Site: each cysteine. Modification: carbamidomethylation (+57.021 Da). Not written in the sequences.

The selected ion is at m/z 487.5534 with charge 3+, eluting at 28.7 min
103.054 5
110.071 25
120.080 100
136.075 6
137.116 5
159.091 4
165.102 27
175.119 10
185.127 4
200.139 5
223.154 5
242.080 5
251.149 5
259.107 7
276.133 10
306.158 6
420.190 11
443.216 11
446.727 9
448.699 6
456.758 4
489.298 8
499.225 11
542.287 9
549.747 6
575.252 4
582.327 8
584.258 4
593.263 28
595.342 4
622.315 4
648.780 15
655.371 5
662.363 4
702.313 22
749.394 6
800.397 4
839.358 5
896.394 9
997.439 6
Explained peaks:
| m/z | ion |
|---|---|
| 175.119 | y1 |
| 306.158 | y2 |
| 443.216 | y3 |
| 542.287 | y4 |
| 702.313 | y5 |
| 420.190 | y6^2 |
| 896.394 | y7 |
| 448.699 | y7^2 |
| 997.439 | y8 |
| 499.225 | y8^2 |
| 549.747 | y9^2 |
| 593.263 | y10^2 |
| 276.133 | b2 |
| 584.258 | y10-H2O^2 |
| 648.780 | y11-NH3^2 |
| 259.107 | b2-NH3 |
| 110.071 | Imm-H |
| 120.080 | Imm-F |
Call: FQSTTGHCVHMR
Conf.: 99%
Modified residues: only the fixed ones
Elemental formula: C60H93N21O18S2
Calculated mass: 1459.6449 Da
Precursor mass error: -4.5 ppm
Matched intensity: 69%
Backbone bonds with an ion: 10 of 11
Neutral mass: 1459.638 Da
Order taken from the database: F1-Q2

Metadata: The sample was taken from Homo sapiens. Sample details: material: cultured cells; method: SILAC triplex (light, medium, heavy), Q Exactive HCD DDA; mixed cell types: embryonic stem cells, embryonic stem cell-derived MSC, bone marrow-derived MSC; extract: cytosolic protein fraction; fraction: 12. The method of fragmentation was HCD.